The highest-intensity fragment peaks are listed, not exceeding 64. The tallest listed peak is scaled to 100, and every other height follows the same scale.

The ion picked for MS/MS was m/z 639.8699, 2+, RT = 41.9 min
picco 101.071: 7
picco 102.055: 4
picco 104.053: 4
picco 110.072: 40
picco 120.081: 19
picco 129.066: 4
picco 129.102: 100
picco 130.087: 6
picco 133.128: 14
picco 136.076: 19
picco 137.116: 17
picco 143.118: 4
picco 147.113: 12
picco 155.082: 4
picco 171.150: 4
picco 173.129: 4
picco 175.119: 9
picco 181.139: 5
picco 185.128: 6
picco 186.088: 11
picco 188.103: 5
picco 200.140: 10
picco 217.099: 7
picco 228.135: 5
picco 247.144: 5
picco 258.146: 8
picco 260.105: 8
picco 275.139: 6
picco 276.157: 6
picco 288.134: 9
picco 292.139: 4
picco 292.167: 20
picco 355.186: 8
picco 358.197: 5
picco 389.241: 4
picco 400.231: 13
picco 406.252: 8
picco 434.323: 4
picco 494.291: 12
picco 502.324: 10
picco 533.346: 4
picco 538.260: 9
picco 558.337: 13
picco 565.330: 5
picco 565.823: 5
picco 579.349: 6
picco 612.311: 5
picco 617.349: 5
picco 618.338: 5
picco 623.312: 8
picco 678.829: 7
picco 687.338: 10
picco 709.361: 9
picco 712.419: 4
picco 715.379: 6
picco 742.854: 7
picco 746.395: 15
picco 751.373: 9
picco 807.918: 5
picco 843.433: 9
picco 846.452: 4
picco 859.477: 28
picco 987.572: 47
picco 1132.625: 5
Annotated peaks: 102.055 [E immonium], 129.102 [y1-H2O], 130.087 [y1-NH3], 136.076 [Y immonium], 147.113 [y1], 258.146 [y2-H2O], 275.139 [b2-NH3], 276.157 [y2], 292.167 [b2], 389.241 [y3], 494.291 [y8^2], 502.324 [y4], 533.346 [b4], 558.337 [y9^2], 617.349 [y5], 746.395 [y6], 859.477 [y7], 987.572 [y8], 1132.625 [b9]
Best match: YKKLEDLLEK
Estimated probability: 99%
Chemical formula: C59H99N13O18
Monoisotopic mass: 1277.7231 Da
Matched intensity: 48%
Order not shown by the fragments: none

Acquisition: Biological source: Homo sapiens. Sample details: extract: whole proteome; method: triplex SILAC (light/medium/heavy), basic reversed-phase fractionation, Q Exactive; silac mix: light DMSO, medium lenalidomide 1 uM, heavy lenalidomide 10 uM; fraction: 05. The protease used was trypsin. Peptides were fragmented with HCD.